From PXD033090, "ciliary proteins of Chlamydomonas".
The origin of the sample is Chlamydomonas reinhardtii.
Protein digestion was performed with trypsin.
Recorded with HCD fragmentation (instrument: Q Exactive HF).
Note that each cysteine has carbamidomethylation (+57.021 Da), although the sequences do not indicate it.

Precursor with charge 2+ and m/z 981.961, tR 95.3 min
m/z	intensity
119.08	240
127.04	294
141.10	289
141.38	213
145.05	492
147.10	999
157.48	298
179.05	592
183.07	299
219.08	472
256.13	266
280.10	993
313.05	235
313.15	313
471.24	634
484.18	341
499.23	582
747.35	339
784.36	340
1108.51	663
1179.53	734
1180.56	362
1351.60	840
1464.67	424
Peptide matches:
#1 PASGWIGDAPTYSFHGGSR	high
Modifications: none; Monoisotopic mass: 1961.9020 Da; Matched intensity: 48%; Backbone bonds with an ion: 7 of 18; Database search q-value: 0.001; Observed mass: 1961.907 Da
Assigned peaks:
y13: 1351.60
y11: 1179.53
y10: 1108.51
a5: 471.24
b5: 499.23
y14: 1464.67
b8: 784.36
y7: 747.35
b4: 313.15
a2: 141.10
b3: 256.13